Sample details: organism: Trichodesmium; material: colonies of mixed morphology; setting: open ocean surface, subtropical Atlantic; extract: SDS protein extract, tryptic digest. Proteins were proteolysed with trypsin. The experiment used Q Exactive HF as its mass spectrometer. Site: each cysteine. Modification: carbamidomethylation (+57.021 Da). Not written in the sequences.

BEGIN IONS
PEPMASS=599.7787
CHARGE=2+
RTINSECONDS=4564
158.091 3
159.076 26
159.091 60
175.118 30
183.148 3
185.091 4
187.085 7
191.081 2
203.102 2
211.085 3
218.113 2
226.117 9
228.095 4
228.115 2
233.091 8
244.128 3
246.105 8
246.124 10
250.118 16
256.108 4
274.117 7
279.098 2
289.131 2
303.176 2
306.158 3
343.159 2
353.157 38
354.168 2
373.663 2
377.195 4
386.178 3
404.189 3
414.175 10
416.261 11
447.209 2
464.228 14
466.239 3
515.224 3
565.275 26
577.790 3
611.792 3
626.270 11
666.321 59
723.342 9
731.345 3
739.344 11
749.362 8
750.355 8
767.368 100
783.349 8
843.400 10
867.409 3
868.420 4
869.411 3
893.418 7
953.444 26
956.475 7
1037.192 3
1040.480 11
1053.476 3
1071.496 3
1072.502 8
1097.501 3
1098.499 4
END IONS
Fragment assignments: 175.118 is y1 +R | 306.158 is y2 +M | 377.195 is y3 +A | 464.228 is y4 +S | 565.275 is y5 +T | 666.321 is y6 +T | 767.368 is y7 +T | 953.444 is y8 +W | 1040.480 is y9 +S | 1097.501 is y10 +G | 159.076 is b2 +TG | 246.105 is b3 +S | 158.091 is y1-NH3 | 289.131 is y2-NH3 | 749.362 is y7-H2O | 228.095 is b3-H2O | 414.175 is b4-H2O | 515.224 is b5-H2O | 218.113 is a3 | 185.091 is int(TT-H2O) | 203.102 is int(TT) | 246.124 is int(SW-CO) | 256.108 is int(SW-H2O) | 274.117 is int(SW) | 159.091 is imm(W)
Best hit: TGSWTTTSAMR
Posterior probability: 99%
PTMs: none
Chemical formula: C49H79N15O18S
Calculated monoisotopic mass: 1197.5448 Da
Mass error: -1.6 ppm
Share of listed intensity explained: 65%
Cleavages seen: 10 of 10
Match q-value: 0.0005
Order not fixed by the main ion series: none